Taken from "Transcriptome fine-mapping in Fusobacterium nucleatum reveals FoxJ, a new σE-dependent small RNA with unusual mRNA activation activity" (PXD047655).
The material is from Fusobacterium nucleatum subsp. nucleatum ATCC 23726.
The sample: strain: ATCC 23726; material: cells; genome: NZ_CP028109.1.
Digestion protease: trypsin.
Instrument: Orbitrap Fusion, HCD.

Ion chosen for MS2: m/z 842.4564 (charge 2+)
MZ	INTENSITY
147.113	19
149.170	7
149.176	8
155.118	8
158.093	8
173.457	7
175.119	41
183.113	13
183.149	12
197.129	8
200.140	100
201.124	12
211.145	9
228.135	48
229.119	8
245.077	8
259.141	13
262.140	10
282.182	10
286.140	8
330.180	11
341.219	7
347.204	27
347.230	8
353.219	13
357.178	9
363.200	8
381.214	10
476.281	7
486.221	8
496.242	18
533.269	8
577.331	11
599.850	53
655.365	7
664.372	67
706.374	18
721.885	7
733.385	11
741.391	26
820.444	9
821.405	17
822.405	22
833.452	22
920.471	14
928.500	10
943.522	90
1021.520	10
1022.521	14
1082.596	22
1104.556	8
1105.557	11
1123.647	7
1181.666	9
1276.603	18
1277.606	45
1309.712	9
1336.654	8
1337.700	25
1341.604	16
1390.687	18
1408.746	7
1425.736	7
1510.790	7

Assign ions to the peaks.
| m/z | ion |
|---|---|
| 943.52 | y9 |
| 664.37 | y12(2+) |
| 599.85 | y11(2+) |
| 175.12 | y1 |
| 347.20 | y3 |
| 741.39 | b7 |
| 1337.70 | b13 |
| 833.45 | parent-18(2+) |
| 1082.60 | y10-17 |
| 183.11 | int(LS-18) |
| 259.14 | y2-17 |
| 201.12 | int(LS) |
| 183.15 | int(PL-28) |
| 733.39 | y7 |
| 330.18 | y3-17 |
| 357.18 | b4 |
| 1181.67 | y11-17 |
| 211.15 | int(PL) |
| 1309.71 | a13 |
| 486.22 | b5 |
| 158.09 | y1-17 |
| 286.14 | int(GLD) |
| 533.27 | y5 |
| 245.08 | int(DE) |
| 229.12 | int(LD) |
| 655.37 | y12-18(2+) |
| 1408.75 | b14 |
| 1425.74 | y13-17 |
| 721.89 | y13(2+) |

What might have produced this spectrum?
AGLDEVRPLSIGEATR - 0.99
Apparently also in the isolation window: NIIGDM(ox)TVDETLTSR (2+, m/z 840.91): b2 228.14, b3 341.22, y3 363.20, y4 476.28, y5 577.33, y6 706.37, y7 821.41, y8 920.47, y9 1021.52